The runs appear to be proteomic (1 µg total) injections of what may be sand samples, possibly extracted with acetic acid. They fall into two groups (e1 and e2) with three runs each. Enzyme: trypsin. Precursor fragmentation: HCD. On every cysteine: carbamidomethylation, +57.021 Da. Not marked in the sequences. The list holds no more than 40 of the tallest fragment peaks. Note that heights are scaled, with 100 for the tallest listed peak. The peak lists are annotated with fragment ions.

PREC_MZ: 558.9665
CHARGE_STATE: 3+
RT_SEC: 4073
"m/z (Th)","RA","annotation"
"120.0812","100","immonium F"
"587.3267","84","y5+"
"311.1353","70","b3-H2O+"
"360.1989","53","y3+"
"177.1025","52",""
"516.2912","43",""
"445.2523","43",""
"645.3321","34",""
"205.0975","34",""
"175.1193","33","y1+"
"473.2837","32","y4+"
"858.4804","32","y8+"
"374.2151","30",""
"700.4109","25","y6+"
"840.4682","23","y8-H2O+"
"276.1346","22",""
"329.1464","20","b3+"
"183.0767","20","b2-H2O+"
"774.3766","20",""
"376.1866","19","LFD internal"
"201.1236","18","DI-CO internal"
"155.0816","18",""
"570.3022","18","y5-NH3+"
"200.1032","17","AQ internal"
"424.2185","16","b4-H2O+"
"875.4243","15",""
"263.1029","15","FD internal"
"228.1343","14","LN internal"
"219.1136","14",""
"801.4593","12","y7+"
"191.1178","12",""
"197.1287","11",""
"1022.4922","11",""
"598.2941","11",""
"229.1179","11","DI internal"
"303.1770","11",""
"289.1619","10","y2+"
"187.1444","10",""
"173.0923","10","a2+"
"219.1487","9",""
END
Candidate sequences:
1. EAQLFDIGTLNLANR [confident]
Formula: C73H119N21O24; Precursor mass error: +2.4 ppm; Cleavages seen: 9 of 14; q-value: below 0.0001